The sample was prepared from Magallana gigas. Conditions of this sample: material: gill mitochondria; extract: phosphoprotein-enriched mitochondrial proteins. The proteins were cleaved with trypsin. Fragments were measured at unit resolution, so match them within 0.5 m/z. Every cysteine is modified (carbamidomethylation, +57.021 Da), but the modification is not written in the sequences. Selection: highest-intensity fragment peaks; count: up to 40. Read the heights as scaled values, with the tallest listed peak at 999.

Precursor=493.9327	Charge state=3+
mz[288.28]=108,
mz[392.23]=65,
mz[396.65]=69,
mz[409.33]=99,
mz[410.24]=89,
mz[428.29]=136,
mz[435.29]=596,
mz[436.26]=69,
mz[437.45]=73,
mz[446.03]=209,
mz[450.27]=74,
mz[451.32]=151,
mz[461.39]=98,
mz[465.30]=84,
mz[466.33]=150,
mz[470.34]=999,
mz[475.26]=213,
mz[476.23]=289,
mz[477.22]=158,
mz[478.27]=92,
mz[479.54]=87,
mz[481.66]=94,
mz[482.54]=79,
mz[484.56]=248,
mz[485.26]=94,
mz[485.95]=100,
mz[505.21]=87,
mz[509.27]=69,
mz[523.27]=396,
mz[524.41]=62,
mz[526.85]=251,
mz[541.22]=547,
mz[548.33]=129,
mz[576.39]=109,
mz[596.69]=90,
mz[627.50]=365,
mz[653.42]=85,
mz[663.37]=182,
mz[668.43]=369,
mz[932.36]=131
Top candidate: GSPSVIFEDIFIR (firm)
Elemental formula: C69H106N16O20
Theoretical neutral mass: 1478.7769 Da
Precursor mass error: -0.4 ppm
Share of listed intensity explained: 60%
Order not fixed by the main ion series: G1-S2, P3-S4
Peaks accounted for:
- 288.28: y2
- 435.29: y3
- 548.33: y4
- 663.37: y5
- 396.65: y6^2+
- 470.34: y7^2+
- 526.85: y8^2+
- 576.39: y9^2+
- 668.43: y11^2+
- 428.29: b5
- 541.22: b6
- 409.33: b8^2+
- 932.36: b9
- 523.27: b10^2+
- 596.69: b11^2+
- 653.42: b12^2+
- 461.39: y7-H2O^2+
- 436.26: y3 13C